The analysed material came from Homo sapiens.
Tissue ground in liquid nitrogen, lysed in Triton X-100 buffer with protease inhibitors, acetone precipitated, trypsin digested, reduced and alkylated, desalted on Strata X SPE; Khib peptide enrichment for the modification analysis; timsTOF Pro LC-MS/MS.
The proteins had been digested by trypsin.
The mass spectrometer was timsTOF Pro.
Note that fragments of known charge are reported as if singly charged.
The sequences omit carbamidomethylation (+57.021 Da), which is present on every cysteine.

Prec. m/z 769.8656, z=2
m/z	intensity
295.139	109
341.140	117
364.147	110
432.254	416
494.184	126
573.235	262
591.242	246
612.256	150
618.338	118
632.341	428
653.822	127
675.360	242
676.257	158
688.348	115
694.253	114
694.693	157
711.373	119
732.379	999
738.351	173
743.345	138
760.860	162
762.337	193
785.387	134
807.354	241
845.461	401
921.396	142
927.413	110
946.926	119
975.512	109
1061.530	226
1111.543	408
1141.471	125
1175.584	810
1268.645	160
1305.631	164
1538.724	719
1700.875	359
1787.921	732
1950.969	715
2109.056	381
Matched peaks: 432.254 is y4, 618.338 is y5, 675.360 is y6, 732.379 is y7, 845.461 is y8, 1061.530 is y10, 1175.584 is y12, 364.147 is b3, 807.354 is b8, 921.396 is b10, 676.257 is b7-H2O, 760.860 is precursor-H2O(2+), 1538.724 is precursor
Shortlist: {"AYEGGSELGGWSLGR": "99%"}
Elemental formula: C67H99N19O23
Theoretical neutral mass: 1537.7161 Da
Mass error: +0.3 ppm
Share of listed intensity explained: 44%
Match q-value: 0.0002
Protein match: Inactive carboxypeptidase-like protein X2 (CPXM2, Q8N436)
Organism: Homo sapiens
Neutral mass: 1537.717 Da